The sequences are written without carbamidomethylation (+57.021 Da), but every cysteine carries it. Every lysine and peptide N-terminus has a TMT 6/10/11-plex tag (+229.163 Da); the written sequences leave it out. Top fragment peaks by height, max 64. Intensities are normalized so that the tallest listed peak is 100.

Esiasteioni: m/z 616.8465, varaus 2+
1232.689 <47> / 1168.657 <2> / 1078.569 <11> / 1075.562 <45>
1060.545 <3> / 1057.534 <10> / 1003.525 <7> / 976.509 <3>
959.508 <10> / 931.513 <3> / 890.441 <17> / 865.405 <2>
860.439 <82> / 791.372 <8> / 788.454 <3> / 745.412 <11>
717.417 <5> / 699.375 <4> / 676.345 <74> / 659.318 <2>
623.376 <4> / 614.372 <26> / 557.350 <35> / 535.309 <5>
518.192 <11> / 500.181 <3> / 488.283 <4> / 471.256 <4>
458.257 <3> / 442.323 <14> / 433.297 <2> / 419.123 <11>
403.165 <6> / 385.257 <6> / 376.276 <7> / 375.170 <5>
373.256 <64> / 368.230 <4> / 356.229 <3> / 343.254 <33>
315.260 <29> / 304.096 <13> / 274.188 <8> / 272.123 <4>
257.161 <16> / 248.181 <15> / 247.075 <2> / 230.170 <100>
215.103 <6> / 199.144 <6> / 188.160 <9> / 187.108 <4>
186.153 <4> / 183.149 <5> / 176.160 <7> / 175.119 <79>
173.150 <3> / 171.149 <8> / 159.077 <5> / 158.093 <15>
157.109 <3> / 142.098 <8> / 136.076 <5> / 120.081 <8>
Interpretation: IVDGMDVVR
Assignment confidence: 0.99
Chemical formula: C50[13C]4H94N13[15N]O16S
Error: -1.1 ppm
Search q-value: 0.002
Peak labels: 175.119 y1; 274.188 y2; 373.256 y3; 488.283 y4; 676.345 y6; 791.372 y7; 890.441 y8; 343.254 b1; 442.323 b2; 557.350 b3; 614.372 b4; 745.412 b5; 860.439 b6; 959.508 b7; 157.109 y1-H2O; 158.093 y1-NH3; 257.161 y2-NH3; 356.229 y3-NH3; 471.256 y4-NH3; 659.318 y6-NH3; 315.260 a1; 717.417 a5; 931.513 a7; 1232.689 precursor; 171.149 VV-CO internal; 187.108 VD-CO internal; 199.144 VV internal; 215.103 VD internal; 247.075 MD internal; 272.123 VDG internal; 304.096 DGM internal; 403.165 VDGM internal; 419.123 DGMD internal; 230.170 tag ion

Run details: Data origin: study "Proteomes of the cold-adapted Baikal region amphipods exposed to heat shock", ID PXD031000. Sample details: organism: Eulimnogammarus cyaneus; material: whole body; mixed conditions: heat shock (24.6 °C, 24 h), control 6 °C before and after exposition, pooled reference. Cleaved with trypsin. The spectra were recorded on Q Exactive. These are deconvoluted peaks, so an ion of higher charge, the precursor included, can appear at its 1+ m/z.